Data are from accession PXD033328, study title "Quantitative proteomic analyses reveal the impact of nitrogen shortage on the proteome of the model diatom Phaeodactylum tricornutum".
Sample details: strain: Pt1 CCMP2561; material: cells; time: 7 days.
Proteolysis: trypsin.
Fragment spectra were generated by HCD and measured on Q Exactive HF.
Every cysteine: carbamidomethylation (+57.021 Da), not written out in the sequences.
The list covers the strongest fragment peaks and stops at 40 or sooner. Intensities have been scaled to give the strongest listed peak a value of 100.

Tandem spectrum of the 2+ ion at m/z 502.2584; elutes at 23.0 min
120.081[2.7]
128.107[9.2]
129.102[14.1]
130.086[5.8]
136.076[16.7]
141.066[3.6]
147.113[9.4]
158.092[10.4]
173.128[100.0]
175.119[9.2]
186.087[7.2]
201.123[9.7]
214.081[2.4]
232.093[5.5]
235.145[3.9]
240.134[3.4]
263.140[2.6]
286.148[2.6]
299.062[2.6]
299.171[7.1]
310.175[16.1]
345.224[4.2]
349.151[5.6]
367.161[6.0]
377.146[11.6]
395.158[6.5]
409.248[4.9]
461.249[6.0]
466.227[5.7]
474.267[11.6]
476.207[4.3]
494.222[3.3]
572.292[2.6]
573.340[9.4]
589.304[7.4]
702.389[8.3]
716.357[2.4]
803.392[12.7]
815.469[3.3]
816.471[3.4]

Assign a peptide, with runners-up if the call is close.
SISGSYVYK
Confidence: 0.99
Also possible: n/a

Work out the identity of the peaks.
173.128 -> a2, 136.076 -> immonium Y, 310.175 -> y2, 129.102 -> y1-H2O, 803.392 -> y7, 201.123 -> b2, 147.113 -> y1, 395.158 -> internal SGSY, 130.086 -> y1-NH3, 232.093 -> internal SGS, 409.248 -> y3, 235.145 -> internal YV-CO, 263.140 -> internal YV, 716.357 -> y6, 214.081 -> internal SGS-H2O

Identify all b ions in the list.
b2.

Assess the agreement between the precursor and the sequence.
Against the calculated m/z of 502.2584, the error is 0.0 ppm.

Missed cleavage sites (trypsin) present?
No missed sites.